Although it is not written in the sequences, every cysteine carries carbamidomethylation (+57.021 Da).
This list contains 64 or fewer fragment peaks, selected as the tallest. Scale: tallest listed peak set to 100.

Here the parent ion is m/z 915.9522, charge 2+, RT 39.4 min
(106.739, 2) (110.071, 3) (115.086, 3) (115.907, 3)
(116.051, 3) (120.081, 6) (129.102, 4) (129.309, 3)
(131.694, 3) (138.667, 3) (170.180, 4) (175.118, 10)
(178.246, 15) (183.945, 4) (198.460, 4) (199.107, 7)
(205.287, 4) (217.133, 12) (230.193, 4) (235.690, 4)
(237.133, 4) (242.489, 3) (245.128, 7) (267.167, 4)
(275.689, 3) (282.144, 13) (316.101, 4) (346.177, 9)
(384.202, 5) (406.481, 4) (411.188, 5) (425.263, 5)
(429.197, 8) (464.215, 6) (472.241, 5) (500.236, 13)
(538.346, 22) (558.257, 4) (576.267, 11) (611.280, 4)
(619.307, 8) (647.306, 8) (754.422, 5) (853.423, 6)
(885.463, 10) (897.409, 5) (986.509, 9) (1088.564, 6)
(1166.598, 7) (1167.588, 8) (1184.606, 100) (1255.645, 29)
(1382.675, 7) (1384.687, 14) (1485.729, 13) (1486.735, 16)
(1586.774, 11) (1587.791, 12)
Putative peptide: FPTTEAPTTMTDIHLR (0.99)
Modified residues: none | Elemental formula: C80H127N21O26S | Theoretical neutral mass: 1829.8982 Da | Mass error: -4.6 ppm | Bond coverage: 11 of 15 | Neutral mass: 1829.890 Da
Peaks accounted for:
immonium H 110.071
immonium F 120.081
y1+ 175.118
internal PT 199.107
a2+ 217.133
b2+ 245.128
b3+ 346.177
y3+ 425.263
internal PTTE 429.197
internal PTTEA 500.236
y4+ 538.346
b5-H2O+ 558.257
b5+ 576.267
a6+ 619.307
b6+ 647.306
y6+ 754.422
y7+ 885.463
y8+ 986.509
y10-H2O+ 1166.598
y10-NH3+ 1167.588
y10+ 1184.606
y11+ 1255.645
y12+ 1384.687
y13+ 1485.729
y13+ isotope 1486.735
y14+ 1586.774
y14+ isotope 1587.791

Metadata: Derived from Prevotella intermedia ATCC 25611 = DSM 20706. Sample conditions: strain: ATCC 25611. Proteolysis: trypsin. The mass spectrometer was Orbitrap Fusion Lumos.